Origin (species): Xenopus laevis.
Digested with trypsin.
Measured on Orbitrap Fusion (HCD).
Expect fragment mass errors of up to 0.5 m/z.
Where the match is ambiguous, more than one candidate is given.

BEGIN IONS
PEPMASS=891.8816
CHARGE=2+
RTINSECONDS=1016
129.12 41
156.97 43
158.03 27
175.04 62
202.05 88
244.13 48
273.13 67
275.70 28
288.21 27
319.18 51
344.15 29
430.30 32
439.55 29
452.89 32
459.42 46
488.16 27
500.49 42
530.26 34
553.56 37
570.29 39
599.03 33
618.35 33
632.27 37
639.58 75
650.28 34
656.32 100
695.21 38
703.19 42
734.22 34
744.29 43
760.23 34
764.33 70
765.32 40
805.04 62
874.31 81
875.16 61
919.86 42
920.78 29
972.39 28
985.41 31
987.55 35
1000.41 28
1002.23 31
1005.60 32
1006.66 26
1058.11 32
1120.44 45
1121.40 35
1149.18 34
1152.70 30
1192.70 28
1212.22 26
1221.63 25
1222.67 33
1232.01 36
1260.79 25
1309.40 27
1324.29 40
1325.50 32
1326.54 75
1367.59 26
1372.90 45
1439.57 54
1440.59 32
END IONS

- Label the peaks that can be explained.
  y1: 175.04
y3: 319.18
y7: 764.33
y9: 1005.60
y10: 1120.44
y11: 1221.63
y13: 1439.57
b2: 202.05
b3: 273.13
b4: 344.15
b8-H2O: 760.23
y7 M+1: 765.32
y10 M+1: 1121.40
y13 M+1: 1440.59

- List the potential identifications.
  SNAADCTDLQDTTQSGR - high, 99%

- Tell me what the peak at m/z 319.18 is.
  The annotation at m/z 319.18 is y3, which stands for the last 3 residues (SGR), charge 1+.

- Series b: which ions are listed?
  b2, b3 and b4.

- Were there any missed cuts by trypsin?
  None present.